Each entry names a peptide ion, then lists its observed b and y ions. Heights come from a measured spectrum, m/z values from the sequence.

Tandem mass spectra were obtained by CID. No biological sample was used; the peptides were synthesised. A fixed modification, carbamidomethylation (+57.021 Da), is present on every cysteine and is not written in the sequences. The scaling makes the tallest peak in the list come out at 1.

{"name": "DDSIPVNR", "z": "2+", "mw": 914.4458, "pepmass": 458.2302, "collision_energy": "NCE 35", "peakList": {"175.1190": [0.004, "y1"],"231.0612": [0.038, "b2"],"243.1452": [0.005, "y4(2+)"],"289.1619": [0.009, "y2"],"318.0932": [0.045, "b3"],"343.2032": [0.009, "y6(2+)"],"388.2303": [0.007, "y3"],"400.7167": [0.002, "y7(2+)"],"431.1772": [0.408, "b4"],"485.2831": [1.000, "y4"],"528.2300": [0.005, "b5"],"598.3671": [0.038, "y5"],"627.2985": [0.006, "b6"],"685.3992": [0.075, "y6"],"741.3414": [0.004, "b7"]}}

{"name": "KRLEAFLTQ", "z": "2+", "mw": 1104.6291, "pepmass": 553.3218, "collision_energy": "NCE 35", "peakList": {"248.1241": [0.447, "y2"],"264.1686": [0.001, "b4(2+)"],"285.2033": [0.028, "b2"],"299.6872": [0.003, "b5(2+)"],"361.2082": [0.073, "y3"],"373.2214": [0.018, "b6(2+)"],"398.2874": [0.029, "b3"],"429.7634": [0.090, "b7(2+)"],"480.2873": [0.336, "b8(2+)"],"489.2744": [0.060, "y8(2+)"],"508.2766": [0.060, "y4"],"527.3300": [0.200, "b4"],"579.3137": [0.038, "y5"],"598.3671": [0.171, "b5"],"708.3563": [0.012, "y6"],"745.4355": [0.405, "b6"],"821.4404": [0.024, "y7"],"858.5196": [1.000, "b7"],"959.5673": [0.657, "b8"],"977.5414": [0.061, "y8"]}}

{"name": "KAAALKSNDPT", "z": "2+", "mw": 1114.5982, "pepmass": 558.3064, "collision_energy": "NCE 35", "peakList": {"200.1394": [0.008, "b2"],"217.1183": [0.443, "y2"],"271.1765": [0.043, "b3"],"292.2000": [0.007, "b6(2+)"],"335.7159": [0.042, "b7(2+)"],"342.2136": [0.060, "b4"],"387.7032": [0.008, "y7(2+)"],"392.7374": [0.019, "b8(2+)"],"446.1881": [0.106, "y4"],"450.2509": [0.295, "b9(2+)"],"455.2976": [0.120, "b5"],"458.7404": [0.006, "y9(2+)"],"498.7773": [0.241, "b10(2+)"],"533.2202": [0.094, "y5"],"583.3926": [0.066, "b6"],"661.3151": [0.098, "y6"],"670.4246": [0.059, "b7"],"774.3992": [0.166, "y7"],"845.4363": [0.067, "y8"],"899.4945": [1.000, "b9"],"916.4734": [0.200, "y9"],"987.5106": [0.190, "y10"]}}

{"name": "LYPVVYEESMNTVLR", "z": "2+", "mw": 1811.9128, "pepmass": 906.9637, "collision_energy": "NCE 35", "peakList": {"277.1547": [0.010, "b2"],"288.2030": [0.029, "y2"],"374.2074": [0.012, "b3"],"387.2714": [0.027, "y3"],"473.2758": [0.024, "b4"],"475.2422": [0.014, "y8(2+)"],"488.3191": [0.034, "y4"],"539.7635": [0.007, "y9(2+)"],"572.3442": [0.067, "b5"],"602.3621": [0.090, "y5"],"621.2952": [0.005, "y10(2+)"],"720.3636": [0.012, "y12(2+)"],"733.4025": [0.070, "y6"],"735.4076": [0.061, "b6"],"768.8900": [1.000, "y13(2+)"],"820.4346": [0.094, "y7"],"850.4216": [0.029, "y14(2+)"],"864.4502": [0.070, "b7"],"949.4772": [0.087, "y8"],"993.4928": [0.044, "b8"],"1078.5198": [0.108, "y9"],"1080.5248": [0.033, "b9"],"1211.5653": [0.032, "b10"],"1241.5830": [0.257, "y10"],"1325.6083": [0.028, "b11"],"1340.6515": [0.103, "y11"],"1426.6559": [0.022, "b12"],"1439.7198": [0.015, "y12"],"1525.7244": [0.022, "b13"],"1536.7727": [0.051, "y13"],"1638.8083": [0.022, "b14"]}}

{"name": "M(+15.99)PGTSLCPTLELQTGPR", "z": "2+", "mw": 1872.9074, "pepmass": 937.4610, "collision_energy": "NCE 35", "peakList": {"272.1717": [0.004, "y2"],"302.1169": [0.005, "b3"],"329.1932": [0.028, "y3"],"403.1646": [0.029, "b4"],"430.2408": [0.059, "y4"],"457.2587": [0.011, "y8(2+)"],"490.1966": [0.026, "b5"],"556.3090": [0.021, "y10(2+)"],"558.2994": [0.074, "y5"],"603.2807": [0.083, "b6"],"636.3243": [0.075, "y11(2+)"],"671.3835": [0.133, "y6"],"692.8663": [0.015, "y12(2+)"],"736.3823": [0.039, "y13(2+)"],"763.3113": [0.111, "b7"],"786.9061": [0.013, "y14(2+)"],"800.4261": [0.144, "y7"],"815.4169": [0.128, "y15(2+)"],"860.3641": [0.017, "b8"],"863.9432": [0.113, "y16(2+)"],"913.5101": [0.064, "y8"],"961.4117": [0.009, "b9"],"1014.5579": [0.036, "y9"],"1074.4958": [0.025, "b10"],"1111.6106": [1.000, "y10"],"1203.5385": [0.039, "b11"],"1271.6412": [0.506, "y11"],"1316.6224": [0.021, "b12"],"1384.7253": [0.135, "y12"],"1444.6810": [0.023, "b13"],"1471.7573": [0.138, "y13"],"1545.7288": [0.012, "b14"],"1572.8051": [0.043, "y14"],"1602.7502": [0.004, "b15"],"1629.8265": [0.024, "y15"],"1699.8030": [0.002, "b16"],"1726.8793": [0.010, "y16"]}}

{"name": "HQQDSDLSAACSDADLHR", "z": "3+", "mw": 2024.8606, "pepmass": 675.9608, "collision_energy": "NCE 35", "peakList": {"213.1346": [0.009, "y3(2+)"],"266.1248": [0.116, "b2"],"270.6481": [0.022, "y4(2+)"],"306.1666": [0.121, "y5(2+)"],"312.1779": [0.124, "y2"],"356.1383": [0.033, "b6(2+)"],"363.6801": [0.015, "y6(2+)"],"407.1961": [0.140, "y7(2+)"],"412.6803": [0.087, "b7(2+)"],"425.2619": [0.341, "y3"],"456.1963": [0.245, "b8(2+)"],"487.2114": [0.502, "y8(2+)"],"491.7149": [0.253, "b9(2+)"],"509.2103": [0.195, "b4"],"522.7300": [0.390, "y9(2+)"],"527.2334": [0.276, "b10(2+)"],"540.2889": [0.345, "y4"],"558.2485": [0.215, "y10(2+)"],"596.2423": [0.199, "b5"],"601.7646": [0.583, "y11(2+)"],"607.2488": [0.076, "b11(2+)"],"611.3260": [0.907, "y5"],"658.3066": [0.744, "y12(2+)"],"708.2783": [0.059, "b13(2+)"],"711.2693": [0.493, "b6"],"715.8201": [0.089, "y13(2+)"],"726.3529": [0.491, "y6"],"759.3361": [0.224, "y14(2+)"],"801.3102": [0.082, "b15(2+)"],"813.3849": [1.000, "y7"],"824.3533": [0.354, "b7"],"857.8523": [0.053, "b16(2+)"],"880.8788": [0.719, "y16(2+)"],"911.3854": [0.299, "b8"],"926.3818": [0.512, "b17(2+)"],"944.9081": [0.264, "y17(2+)"],"973.4156": [0.905, "y8"],"982.4225": [0.387, "b9"],"1044.4528": [0.502, "y9"],"1053.4596": [0.615, "b10"],"1115.4899": [0.062, "y10"],"1202.5219": [0.083, "y11"],"1213.4902": [0.120, "b11"],"1300.5222": [0.018, "b12"],"1315.6060": [0.011, "y12"],"1415.5492": [0.037, "b13"],"1517.6649": [0.010, "y14"],"1601.6133": [0.025, "b15"],"1714.6973": [0.023, "b16"]}}

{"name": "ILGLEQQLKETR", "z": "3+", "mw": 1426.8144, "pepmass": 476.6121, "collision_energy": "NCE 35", "peakList": {"175.1190": [0.001, "y1"],"227.1754": [0.070, "b2"],"267.1557": [0.001, "y4(2+)"],"276.1666": [0.008, "y2"],"284.1969": [0.007, "b3"],"323.6978": [0.001, "y5(2+)"],"387.7271": [0.001, "y6(2+)"],"397.2809": [0.008, "b4"],"405.2092": [0.002, "y3"],"451.7563": [0.010, "y7(2+)"],"516.2776": [0.031, "y8(2+)"],"526.3235": [0.002, "b5"],"533.3042": [0.001, "y4"],"572.8196": [0.018, "y9(2+)"],"576.8348": [0.004, "b10(2+)"],"601.3304": [1.000, "y10(2+)"],"654.3821": [0.001, "b6"],"657.8724": [0.117, "y11(2+)"],"895.5247": [0.001, "b8"],"902.5054": [0.001, "y7"]}}